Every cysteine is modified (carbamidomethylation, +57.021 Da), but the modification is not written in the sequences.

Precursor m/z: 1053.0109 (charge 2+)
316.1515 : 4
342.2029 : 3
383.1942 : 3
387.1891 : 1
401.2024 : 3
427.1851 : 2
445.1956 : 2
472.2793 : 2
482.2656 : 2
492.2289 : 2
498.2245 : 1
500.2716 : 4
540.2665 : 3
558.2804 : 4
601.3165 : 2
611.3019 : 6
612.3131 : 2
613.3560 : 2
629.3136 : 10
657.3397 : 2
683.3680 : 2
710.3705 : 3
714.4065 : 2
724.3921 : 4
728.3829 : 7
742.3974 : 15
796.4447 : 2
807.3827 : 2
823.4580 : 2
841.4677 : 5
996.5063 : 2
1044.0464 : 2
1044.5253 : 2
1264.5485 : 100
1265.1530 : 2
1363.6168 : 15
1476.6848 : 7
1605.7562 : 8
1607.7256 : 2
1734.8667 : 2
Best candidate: ALSEVELVPCAEMALMDAR
Certainty: probable
Modifications: only the fixed ones
Chemical formula: C88H149N23O30S3
Precursor error: +3.3 ppm
Matched intensity: 80%
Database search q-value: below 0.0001
Measured neutral mass: 2104.007 Da
Fragment ions:
316.1515 : 4 [int. SEV]
342.2029 : 3 [int. VEL]
383.1942 : 3 [b4-18]
387.1891 : 1 [?]
401.2024 : 3 [b4]
427.1851 : 2 [?]
445.1956 : 2 [int. SEVE]
472.2793 : 2 [a5]
482.2656 : 2 [b5-18]
492.2289 : 2 [y4]
498.2245 : 1 [?]
500.2716 : 4 [b5]
540.2665 : 3 [?]
558.2804 : 4 [?]
601.3165 : 2 [a6]
611.3019 : 6 [b6-18]
612.3131 : 2 [?]
613.3560 : 2 [?]
629.3136 : 10 [b6]
657.3397 : 2 [?]
683.3680 : 2 [?]
710.3705 : 3 [?]
714.4065 : 2 [a7]
724.3921 : 4 [b7-18]
728.3829 : 7 [?]
742.3974 : 15 [b7]
796.4447 : 2 [?]
807.3827 : 2 [y7]
823.4580 : 2 [b8-18]
841.4677 : 5 [b8]
996.5063 : 2 [?]
1044.0464 : 2 [?]
1044.5253 : 2 [?]
1264.5485 : 100 [y11]
1265.1530 : 2 [?]
1363.6168 : 15 [y12]
1476.6848 : 7 [?]
1605.7562 : 8 [y14]
1607.7256 : 2 [?]
1734.8667 : 2 [?]

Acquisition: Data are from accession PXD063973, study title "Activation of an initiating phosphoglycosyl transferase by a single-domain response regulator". The sample originates from Myxococcus xanthus DK 1622. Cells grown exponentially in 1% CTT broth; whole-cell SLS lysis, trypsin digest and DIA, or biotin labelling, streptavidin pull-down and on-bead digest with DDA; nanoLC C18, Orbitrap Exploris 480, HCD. Experimental condition: strain: DK1622 background; material: cells. Peptides were generated by digestion with trypsin. Spectra from Orbitrap Exploris 480, fragmentation method HCD.